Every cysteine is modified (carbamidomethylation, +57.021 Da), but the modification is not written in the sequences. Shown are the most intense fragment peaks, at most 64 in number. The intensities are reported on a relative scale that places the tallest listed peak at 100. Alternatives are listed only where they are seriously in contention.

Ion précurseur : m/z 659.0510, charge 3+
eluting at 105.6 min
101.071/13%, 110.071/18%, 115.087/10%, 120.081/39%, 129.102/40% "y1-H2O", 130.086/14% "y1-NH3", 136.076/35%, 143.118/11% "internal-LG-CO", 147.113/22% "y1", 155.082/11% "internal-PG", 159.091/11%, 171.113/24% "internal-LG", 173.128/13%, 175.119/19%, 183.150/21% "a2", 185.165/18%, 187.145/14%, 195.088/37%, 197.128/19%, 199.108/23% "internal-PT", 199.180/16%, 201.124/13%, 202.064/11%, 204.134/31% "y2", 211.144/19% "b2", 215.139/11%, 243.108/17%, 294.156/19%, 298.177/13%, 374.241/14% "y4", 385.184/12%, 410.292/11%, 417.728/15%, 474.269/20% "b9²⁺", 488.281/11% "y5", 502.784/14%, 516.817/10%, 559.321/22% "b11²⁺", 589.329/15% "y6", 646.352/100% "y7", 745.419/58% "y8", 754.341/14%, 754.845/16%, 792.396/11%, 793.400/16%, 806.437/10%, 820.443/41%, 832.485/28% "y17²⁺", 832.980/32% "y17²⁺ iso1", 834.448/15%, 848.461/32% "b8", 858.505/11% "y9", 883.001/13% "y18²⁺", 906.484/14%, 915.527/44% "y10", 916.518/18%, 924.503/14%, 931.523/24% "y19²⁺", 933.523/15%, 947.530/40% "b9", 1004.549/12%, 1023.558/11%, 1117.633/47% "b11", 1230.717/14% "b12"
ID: LPTPRPGEVLGLVGTNGIGK
P(correct): 0.99
Alternatives: none
Mods: none
Formula: C88H151N25O26
Calculated monoisotopic mass: 1974.1262 Da
Precursor error: +2.5 ppm
Share of listed intensity explained: 55%
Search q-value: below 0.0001
Measured neutral mass: 1974.131 Da

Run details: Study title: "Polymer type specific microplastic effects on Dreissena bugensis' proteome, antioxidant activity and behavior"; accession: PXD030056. The sample was obtained from Dreissena rostriformis bugensis. Sample details: material: digestive gland. Digestion enzyme: trypsin. Spectra were acquired on Q Exactive HF-X.